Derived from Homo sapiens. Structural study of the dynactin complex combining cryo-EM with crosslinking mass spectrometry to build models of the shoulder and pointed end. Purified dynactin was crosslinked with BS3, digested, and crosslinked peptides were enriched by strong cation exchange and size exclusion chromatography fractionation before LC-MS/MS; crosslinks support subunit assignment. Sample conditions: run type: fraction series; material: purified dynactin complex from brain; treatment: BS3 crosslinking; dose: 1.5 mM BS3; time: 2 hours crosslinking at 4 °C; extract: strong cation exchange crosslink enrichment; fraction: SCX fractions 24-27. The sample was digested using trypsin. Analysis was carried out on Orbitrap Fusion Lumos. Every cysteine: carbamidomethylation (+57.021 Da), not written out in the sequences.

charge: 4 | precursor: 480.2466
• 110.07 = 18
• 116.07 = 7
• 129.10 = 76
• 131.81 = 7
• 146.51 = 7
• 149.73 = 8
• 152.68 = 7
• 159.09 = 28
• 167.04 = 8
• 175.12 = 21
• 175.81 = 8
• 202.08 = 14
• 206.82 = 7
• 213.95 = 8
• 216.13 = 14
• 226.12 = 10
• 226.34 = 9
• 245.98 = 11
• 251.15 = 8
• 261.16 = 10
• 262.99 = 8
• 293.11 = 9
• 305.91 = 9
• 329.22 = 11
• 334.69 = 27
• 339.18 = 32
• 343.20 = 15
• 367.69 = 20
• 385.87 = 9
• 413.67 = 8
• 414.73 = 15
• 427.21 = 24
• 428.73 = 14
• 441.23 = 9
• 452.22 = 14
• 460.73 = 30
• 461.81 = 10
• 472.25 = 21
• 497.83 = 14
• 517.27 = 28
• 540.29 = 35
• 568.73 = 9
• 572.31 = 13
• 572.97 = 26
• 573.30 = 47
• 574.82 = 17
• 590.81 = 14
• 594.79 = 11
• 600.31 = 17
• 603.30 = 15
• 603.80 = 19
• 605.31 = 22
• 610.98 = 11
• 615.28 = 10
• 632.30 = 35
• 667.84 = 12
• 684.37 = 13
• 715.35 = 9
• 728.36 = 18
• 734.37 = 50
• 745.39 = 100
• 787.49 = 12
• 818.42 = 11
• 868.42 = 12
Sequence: SNIREIGDLWGHLHDR
Probability correct: 0.99
Calculated monoisotopic mass: 1916.9605 Da
Bond coverage: 11 of 15
Source protein: Huntingtin-interacting protein 1-related protein (HIP1R, O75146)
Position in protein: 110-125
Organism: Homo sapiens
Observed mass: 1916.957 Da
Peak labels: 175.12 -> y1; 427.21 -> y3; 540.29 -> y4; 339.18 -> y5²⁺; 734.37 -> y6; 367.69 -> y6²⁺; 460.73 -> y7²⁺; 517.27 -> y8²⁺; 603.30 -> y10²⁺; 572.97 -> y14³⁺; 610.98 -> y15³⁺; 202.08 -> b2; 600.31 -> b5; 452.22 -> y7-NH3²⁺; 594.79 -> y10-NH3²⁺; 715.35 -> y12-H2O²⁺; 868.42 -> b8-NH3; 110.07 -> H immonium; 159.09 -> W immonium; 573.30 -> y14³⁺ 13C; 603.80 -> y10²⁺ 13C